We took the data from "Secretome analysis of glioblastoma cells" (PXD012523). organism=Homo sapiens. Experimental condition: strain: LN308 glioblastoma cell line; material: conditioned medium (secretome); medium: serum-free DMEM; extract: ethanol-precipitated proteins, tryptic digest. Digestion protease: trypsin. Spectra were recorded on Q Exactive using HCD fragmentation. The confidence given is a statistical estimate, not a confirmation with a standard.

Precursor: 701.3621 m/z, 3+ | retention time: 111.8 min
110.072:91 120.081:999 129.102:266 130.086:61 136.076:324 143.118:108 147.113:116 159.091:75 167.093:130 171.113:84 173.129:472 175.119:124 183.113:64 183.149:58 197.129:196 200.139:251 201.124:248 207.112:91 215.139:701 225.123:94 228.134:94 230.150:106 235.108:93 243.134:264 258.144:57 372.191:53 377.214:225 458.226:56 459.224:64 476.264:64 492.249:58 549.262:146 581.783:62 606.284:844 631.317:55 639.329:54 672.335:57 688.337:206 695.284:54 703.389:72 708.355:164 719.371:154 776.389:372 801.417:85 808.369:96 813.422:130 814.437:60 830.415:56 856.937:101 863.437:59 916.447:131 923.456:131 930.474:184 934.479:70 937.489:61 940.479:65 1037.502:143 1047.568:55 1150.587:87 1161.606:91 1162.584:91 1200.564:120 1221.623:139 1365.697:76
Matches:
  ELFSPLH[Carbamidomethyl]ALNFGIGGDTTR: 0.75
Neutral mass: 2101.064 Da
Fragment ions: 175.119 is y(1); 377.214 is y(3); 549.262 is y(5); 606.284 is y(6); 719.371 is y(7); 776.389 is y(8); 923.456 is y(9); 1037.502 is y(10); 1150.587 is y(11); 1221.623 is y(12); 708.355 is y(13)^2; 813.422 is y(15)^2; 856.937 is y(16)^2; 930.474 is y(17)^2; 243.134 is b(2); 863.437 is b(16)^2; 225.123 is b(2)-H2O; 372.191 is b(3)-H2O; 459.224 is b(4)-H2O; 934.479 is b(8)-H2O; 1047.568 is b(9)-H2O; 1161.606 is b(10)-H2O; 1162.584 is b(10)-NH3; 1365.697 is b(12)-H2O; 215.139 is a(2); 143.118 is int GI-CO; 171.113 is int GI; 200.139 is int LN-CO; 207.112 is int FS-CO; 228.134 is int LN; 235.108 is int FS; 476.264 is int PLH[Carbamidomethyl]A; 703.389 is int PLH[Carbamidomethyl]ALN; 110.072 is H immonium; 120.081 is F immonium